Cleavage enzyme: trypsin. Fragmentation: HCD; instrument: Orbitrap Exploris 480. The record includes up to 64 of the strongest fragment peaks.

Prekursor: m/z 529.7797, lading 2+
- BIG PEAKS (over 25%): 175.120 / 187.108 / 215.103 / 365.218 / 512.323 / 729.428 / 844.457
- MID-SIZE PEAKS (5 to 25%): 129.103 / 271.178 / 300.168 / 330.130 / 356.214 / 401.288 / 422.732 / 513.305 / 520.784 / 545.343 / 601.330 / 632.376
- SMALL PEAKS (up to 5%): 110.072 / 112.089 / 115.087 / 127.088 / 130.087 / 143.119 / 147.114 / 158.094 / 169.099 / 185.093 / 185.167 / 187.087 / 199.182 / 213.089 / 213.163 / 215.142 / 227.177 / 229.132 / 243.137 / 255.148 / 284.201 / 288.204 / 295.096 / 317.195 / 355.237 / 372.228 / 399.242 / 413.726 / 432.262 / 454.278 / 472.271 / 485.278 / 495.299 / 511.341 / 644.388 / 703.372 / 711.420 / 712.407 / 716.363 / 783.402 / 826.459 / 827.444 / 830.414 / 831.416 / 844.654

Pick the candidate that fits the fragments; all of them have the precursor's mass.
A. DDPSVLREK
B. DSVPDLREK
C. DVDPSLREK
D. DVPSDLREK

Pick C, DVDPSLREK. Matched b and y ions stand at 5 for A, 5 for B, 12 for C and 8 for D.

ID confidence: 0.99
Fragment assignments: [(112.089, "imm. R-NH3"), (129.103, "y1-H2O"), (130.087, "y1-NH3"), (147.114, "y1"), (185.093, "int PS"), (187.108, "a2"), (213.089, "int DP"), (215.103, "b2"), (330.130, "b3"), (356.214, "y6-H2O 2+"), (365.218, "y6 2+"), (413.726, "y7-H2O 2+"), (422.732, "y7 2+"), (432.262, "y3"), (454.278, "int PSLR"), (472.271, "y8 2+"), (545.343, "y4"), (632.376, "y5"), (711.420, "y6-H2O"), (712.407, "y6-NH3"), (729.428, "y6"), (783.402, "b7"), (844.457, "y7")]